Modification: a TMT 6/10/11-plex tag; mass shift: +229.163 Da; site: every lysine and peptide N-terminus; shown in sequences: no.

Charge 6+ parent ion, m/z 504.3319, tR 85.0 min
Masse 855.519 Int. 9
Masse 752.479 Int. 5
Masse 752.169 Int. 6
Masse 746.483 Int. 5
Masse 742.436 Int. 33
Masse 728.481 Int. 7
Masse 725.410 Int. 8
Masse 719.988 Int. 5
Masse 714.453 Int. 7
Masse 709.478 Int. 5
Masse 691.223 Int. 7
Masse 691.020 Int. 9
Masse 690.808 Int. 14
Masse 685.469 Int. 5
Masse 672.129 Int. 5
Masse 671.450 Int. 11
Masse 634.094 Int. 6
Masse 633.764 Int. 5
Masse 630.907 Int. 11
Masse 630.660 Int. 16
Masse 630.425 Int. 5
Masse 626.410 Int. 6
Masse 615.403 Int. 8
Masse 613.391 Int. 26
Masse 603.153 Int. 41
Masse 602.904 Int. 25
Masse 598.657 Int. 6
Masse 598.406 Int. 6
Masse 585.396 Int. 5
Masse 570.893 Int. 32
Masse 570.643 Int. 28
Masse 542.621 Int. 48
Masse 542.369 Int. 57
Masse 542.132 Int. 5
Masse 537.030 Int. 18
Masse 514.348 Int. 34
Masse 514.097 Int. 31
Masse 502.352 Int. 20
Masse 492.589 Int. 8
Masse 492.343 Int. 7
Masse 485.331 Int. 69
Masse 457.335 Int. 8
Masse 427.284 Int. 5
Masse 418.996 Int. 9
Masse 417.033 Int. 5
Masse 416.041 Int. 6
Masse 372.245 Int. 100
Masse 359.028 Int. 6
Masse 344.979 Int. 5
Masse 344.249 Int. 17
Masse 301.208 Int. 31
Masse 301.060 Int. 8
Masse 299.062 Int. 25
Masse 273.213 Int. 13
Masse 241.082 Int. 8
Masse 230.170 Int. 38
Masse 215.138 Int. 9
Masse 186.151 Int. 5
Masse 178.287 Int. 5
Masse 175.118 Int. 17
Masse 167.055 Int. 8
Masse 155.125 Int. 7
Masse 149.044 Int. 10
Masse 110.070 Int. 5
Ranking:
#1 AALQELLSKGLIKLVSKHR (confidence 99%)
Elemental formula: C127[13C]16H250N32[15N]4O33; Theoretical neutral mass: 3019.9409 Da; Explained intensity: 41%; Precursor neutral mass: 3019.948 Da; Residues the ladder does not order: L7-K9, G10-L11, I12-H18
Peak labels: 110.070 [immonium H]; 175.118 [y1]; 230.170 [tag ion]; 273.213 [a1]; 301.208 [b1]; 344.249 [a2]; 372.245 [b2]; 457.335 [a3]; 485.331 [b3]; 537.030 [y10³⁺]; 585.396 [a4]; 613.391 [b4]; 615.403 [int(LSKG)]; 719.988 [y8²⁺]; 725.410 [b5-NH3]; 742.436 [b5]; 855.519 [b6]

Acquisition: The study's record names Homo sapiens and Rattus norvegicus. Digestion of the proteins employed Arg-C. The instrument in this experiment was Orbitrap Fusion Lumos; ions were fragmented by HCD.